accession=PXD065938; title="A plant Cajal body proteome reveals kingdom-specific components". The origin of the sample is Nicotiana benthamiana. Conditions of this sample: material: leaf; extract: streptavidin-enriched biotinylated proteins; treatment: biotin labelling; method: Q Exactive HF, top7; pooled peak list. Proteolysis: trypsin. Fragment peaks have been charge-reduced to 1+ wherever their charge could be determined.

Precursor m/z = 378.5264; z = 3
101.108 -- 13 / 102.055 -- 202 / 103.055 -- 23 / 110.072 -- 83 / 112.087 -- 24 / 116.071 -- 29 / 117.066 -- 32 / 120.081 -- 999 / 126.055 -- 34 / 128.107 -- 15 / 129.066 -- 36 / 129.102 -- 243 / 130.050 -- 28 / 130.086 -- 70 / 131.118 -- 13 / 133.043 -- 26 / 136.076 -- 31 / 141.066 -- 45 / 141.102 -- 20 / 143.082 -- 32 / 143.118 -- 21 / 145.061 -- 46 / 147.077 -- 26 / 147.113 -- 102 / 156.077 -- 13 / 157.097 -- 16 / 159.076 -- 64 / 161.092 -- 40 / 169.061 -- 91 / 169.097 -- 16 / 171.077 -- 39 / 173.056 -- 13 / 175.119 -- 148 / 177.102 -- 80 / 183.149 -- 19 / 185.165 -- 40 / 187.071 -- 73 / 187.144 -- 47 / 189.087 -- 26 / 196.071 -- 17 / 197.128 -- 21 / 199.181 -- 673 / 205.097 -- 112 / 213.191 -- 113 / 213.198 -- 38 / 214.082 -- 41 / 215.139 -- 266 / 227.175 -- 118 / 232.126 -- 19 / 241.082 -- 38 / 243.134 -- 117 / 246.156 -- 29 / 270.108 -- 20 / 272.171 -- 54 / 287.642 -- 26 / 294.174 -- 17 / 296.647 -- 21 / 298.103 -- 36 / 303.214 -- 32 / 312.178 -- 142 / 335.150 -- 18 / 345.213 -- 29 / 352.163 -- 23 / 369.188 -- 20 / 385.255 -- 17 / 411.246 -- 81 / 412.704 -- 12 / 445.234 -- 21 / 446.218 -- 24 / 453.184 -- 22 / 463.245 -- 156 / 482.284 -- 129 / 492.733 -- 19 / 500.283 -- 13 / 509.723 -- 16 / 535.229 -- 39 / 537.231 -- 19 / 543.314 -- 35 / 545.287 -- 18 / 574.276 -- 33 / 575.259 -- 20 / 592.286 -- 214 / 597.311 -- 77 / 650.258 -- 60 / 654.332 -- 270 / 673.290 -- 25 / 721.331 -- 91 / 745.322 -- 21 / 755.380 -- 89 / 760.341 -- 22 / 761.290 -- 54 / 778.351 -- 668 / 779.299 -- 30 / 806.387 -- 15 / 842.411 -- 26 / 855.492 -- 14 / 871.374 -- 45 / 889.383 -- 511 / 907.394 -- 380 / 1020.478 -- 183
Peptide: ILEE[+57.0215]KC[+57.0215]ER
Conf.: 65%
Alternatives: ILE[+57.0215]EKC[+57.0215]ER (confidence 10%); none of these (confidence 25%)
The fragments leave the site open.
Observed mass: 1132.557 Da
Fragment ions for the leading candidate:
- 101.108: immonium K
- 102.055: immonium E
- 112.087: immonium R-NH3
- 133.043: immonium C(cam)
- 175.119: y1
- 199.181: a2
- 227.175: b2
- 287.642: y4-H2O++
- 296.647: y4++
- 574.276: y4-H2O
- 575.259: y4-NH3
- 592.286: y4
- 760.341: y5-H2O
- 778.351: y5
- 889.383: y6-H2O
- 907.394: y6
- 1020.478: y7